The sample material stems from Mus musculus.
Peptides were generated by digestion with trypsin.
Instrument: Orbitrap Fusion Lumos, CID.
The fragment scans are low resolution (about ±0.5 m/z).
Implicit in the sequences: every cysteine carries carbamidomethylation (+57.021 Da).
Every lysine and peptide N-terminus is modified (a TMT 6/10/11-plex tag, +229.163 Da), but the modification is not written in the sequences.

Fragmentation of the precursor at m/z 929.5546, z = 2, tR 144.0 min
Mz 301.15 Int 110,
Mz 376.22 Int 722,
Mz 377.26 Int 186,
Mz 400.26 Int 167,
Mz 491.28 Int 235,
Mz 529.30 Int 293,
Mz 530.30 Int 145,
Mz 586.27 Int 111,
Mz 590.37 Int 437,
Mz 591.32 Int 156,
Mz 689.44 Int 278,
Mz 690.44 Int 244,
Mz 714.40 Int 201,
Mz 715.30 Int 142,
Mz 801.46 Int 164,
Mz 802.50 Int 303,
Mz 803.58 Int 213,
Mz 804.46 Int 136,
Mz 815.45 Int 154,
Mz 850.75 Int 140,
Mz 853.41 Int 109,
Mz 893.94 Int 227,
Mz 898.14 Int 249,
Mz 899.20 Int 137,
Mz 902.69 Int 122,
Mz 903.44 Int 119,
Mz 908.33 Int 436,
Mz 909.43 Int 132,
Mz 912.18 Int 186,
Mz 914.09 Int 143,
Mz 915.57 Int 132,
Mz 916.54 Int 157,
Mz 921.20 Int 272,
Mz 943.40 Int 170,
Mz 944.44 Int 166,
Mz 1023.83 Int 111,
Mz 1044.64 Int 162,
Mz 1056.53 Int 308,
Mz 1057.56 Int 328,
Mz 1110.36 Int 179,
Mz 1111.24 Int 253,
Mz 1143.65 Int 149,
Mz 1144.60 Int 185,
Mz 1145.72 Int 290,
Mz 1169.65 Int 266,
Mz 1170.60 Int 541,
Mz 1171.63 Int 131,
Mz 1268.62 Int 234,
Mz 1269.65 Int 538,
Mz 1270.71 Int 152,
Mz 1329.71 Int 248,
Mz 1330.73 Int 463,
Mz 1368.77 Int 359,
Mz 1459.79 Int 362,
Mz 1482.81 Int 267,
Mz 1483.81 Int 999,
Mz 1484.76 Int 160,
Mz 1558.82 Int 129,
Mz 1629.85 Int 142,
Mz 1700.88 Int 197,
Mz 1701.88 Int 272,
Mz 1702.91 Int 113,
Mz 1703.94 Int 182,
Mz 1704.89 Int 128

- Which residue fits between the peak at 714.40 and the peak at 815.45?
  Gap of 101.05 observed, consistent with residue mass 101.05 for threonine (T).

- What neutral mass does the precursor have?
  Computed: 1857.095 Da. Method: (m/z − 1.00728) × 2.

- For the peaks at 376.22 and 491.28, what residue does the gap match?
  The difference is 115.06, which corresponds to aspartate (D), residue mass 115.03.

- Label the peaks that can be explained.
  {"376.22": "y1 +K", "491.28": "y2 +D", "590.37": "y3 +V", "689.44": "y4 +V", "802.50": "y5 +L", "915.57": "y6 +L", "1144.60": "y8 +TQ", "1329.71": "y10 +GQ", "301.15": "b1 +A", "400.26": "b2 +V", "529.30": "b3 +E", "586.27": "b4 +G", "714.40": "b5 +Q", "815.45": "b6 +T", "943.40": "b7 +Q", "1056.53": "b8 +L", "1169.65": "b9 +L", "1268.62": "b10 +V", "1482.81": "b12 +VD", "377.26": "y1 13C", "591.32": "y3 13C"}

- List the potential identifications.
  AVEGQTQLLVVDK
Assignment confidence: 99%

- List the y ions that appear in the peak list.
  y1, y2, y3, y4, y5, y6, y8 and y10.

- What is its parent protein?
  Na(+)/H(+) exchange regulatory cofactor NHE-RF2 (Nherf2, Q9JHL1), residues 78 to 90.